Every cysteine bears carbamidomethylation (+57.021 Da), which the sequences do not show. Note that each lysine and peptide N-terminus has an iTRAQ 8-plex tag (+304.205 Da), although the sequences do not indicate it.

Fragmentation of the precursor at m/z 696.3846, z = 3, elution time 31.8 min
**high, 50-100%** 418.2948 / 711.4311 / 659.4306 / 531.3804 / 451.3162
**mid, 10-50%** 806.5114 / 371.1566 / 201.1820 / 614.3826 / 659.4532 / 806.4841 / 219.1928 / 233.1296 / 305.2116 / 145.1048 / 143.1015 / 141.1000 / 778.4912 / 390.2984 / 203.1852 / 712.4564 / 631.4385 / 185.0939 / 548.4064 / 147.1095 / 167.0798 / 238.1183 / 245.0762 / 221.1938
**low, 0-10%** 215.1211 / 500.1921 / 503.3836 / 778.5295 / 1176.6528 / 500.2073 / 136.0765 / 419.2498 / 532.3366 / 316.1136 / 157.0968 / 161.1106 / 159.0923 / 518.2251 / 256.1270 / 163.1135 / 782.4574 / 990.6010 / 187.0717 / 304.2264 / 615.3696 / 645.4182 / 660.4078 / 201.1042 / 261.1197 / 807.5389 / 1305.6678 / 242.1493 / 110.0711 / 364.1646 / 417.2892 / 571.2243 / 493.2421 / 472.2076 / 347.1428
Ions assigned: 451.32 (y1); 614.38 (y2); 711.43 (y3); 782.46 (y4); 418.29 (b1); 531.38 (b2); 659.43 (b3); 806.51 (b4); 990.60 (b6); 1176.65 (b8); 390.30 (a1); 503.38 (a2); 631.44 (a3); 187.07 (int AD); 238.12 (int PSA-18); 242.15 (int LQ); 245.08 (int DE); 256.13 (int PSA); 316.11 (int ADE); 371.16 (int PSAD); 136.08 (Imm-Y); 305.21 (intact tag)
Best hit: LLQFPSADEAPYK (near certain)
Monoisotopic mass: 2086.1560 Da
Precursor error: -11.5 ppm
Order taken from the database: P5-S6, A7-D8

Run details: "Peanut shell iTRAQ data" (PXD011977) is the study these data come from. The sample was taken from Arachis hypogaea. Sample details: run type: fraction series; material: shell; extract: high-pH reversed-phase peptide fraction; itraq channels: mixed treatment conditions. Protein cleavage by trypsin. These spectra were measured on TripleTOF 5600.